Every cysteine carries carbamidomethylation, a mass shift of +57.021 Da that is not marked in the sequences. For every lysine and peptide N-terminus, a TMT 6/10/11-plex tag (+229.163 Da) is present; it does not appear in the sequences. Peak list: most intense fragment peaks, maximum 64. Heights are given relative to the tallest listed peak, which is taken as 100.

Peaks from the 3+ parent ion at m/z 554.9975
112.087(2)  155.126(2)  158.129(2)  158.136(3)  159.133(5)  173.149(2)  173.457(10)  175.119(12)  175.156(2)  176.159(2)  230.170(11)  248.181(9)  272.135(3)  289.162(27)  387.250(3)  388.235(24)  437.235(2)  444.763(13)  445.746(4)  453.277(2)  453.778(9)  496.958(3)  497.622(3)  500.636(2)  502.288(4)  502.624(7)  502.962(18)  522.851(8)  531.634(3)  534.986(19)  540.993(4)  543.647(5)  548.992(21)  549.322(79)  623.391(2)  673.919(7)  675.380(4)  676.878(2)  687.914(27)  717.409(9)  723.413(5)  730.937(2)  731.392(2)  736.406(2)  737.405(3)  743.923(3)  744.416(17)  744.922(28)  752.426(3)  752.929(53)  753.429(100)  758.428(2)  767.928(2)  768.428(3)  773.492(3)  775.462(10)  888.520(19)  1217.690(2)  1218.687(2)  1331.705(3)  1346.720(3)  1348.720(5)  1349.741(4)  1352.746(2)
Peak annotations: 175.119 is y1 +R, 289.162 is y2 +N, 775.462 is y4 +KE, 388.235 is y4++, 445.746 is y5++ +D, 773.492 is b3 +GKE, 387.250 is b3++, 888.520 is b4 +D, 444.763 is b4++, 623.391 is b5++ +K, 687.914 is b6++ +E, 272.135 is y2-NH3, 758.428 is y4-NH3, 437.235 is y5-NH3++, 548.992 is precursor-H2O+++, 549.322 is precursor-NH3+++, 112.087 is Imm-R-NH3, 230.170 is tag ion
Top hit: GKEDKENR
Estimated confidence: 98%
Elemental formula: C62[13C]12H126N17[15N]3O22; Precursor error: +2.3 ppm; Cleavages seen: 5 of 7; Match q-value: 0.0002; Source protein: E3 ubiquitin-protein ligase HUWE1 (HUWE1, Q7Z6Z7); Measured neutral mass: 1661.971 Da; Residues whose order the peaks leave open: G1-E3

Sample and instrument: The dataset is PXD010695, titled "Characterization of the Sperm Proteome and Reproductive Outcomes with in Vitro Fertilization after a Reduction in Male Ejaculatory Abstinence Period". The biological material was derived from Homo sapiens. Sample conditions: material: sperm from semen; clinical group: normal. Protein digestion was performed with trypsin. The peptide ions were fragmented by HCD; the mass spectrometer was Orbitrap Fusion.